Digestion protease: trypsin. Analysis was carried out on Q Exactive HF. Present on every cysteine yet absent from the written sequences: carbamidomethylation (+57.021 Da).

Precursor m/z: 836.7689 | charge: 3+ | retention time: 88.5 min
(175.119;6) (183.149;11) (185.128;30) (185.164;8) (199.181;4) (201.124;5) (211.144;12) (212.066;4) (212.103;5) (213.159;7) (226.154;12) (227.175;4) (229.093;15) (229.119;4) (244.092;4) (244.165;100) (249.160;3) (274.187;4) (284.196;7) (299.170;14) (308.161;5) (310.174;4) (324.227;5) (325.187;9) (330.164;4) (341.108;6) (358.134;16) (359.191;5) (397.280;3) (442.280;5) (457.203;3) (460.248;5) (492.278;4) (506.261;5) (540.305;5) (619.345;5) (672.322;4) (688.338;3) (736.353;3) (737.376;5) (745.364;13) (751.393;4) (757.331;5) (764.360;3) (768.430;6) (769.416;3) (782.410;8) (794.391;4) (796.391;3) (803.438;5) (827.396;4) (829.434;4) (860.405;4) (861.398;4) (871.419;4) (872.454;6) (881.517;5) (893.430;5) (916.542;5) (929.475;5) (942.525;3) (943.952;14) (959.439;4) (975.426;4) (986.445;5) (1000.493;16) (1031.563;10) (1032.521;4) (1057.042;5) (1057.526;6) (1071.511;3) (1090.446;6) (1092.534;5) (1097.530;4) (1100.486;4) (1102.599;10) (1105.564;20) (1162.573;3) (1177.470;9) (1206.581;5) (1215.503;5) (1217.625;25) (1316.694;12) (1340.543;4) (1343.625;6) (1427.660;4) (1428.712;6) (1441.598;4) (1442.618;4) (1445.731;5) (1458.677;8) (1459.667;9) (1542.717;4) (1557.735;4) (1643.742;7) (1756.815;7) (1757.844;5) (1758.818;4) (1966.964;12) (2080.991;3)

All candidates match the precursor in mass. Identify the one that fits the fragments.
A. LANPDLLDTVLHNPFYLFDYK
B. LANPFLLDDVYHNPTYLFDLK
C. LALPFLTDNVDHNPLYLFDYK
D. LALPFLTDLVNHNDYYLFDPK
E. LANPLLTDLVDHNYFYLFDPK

Answer: E
A count of matched b and y ions gives 10 for A, 5 for B, 5 for C, 10 for D and 21 for E.

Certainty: firm, 99%
Peak annotations:
mz,ion
185.128,b2
226.154,y2-18
244.165,y2
299.170,b3
310.174,y5(2+)
324.227,int(PLL)
325.187,int(NPL)
330.164,int(LTD)
359.191,y3
492.278,b5-17
506.261,y4
540.305,int(PLLTD)
619.345,y5
672.322,y10(2+)
737.376,y18(3+)
782.410,y6
827.396,y13-17(2+)
893.430,y14(2+)
929.475,y7
943.952,y15(2+)
1000.493,y16(2+)
1057.042,y17(2+)
1092.534,y8
1105.564,y18(2+)
1162.573,y19(2+)
1206.581,y9
1343.625,y10
1458.677,y11
1557.735,y12
Apparently also in the isolation window: NNEVDADLDLDLSIK [z=2] - b2 229.093, b3 358.134, b4 457.203, y9 1031.563, y10 1102.599, y11 1217.625, y12 1316.694, y13 1445.731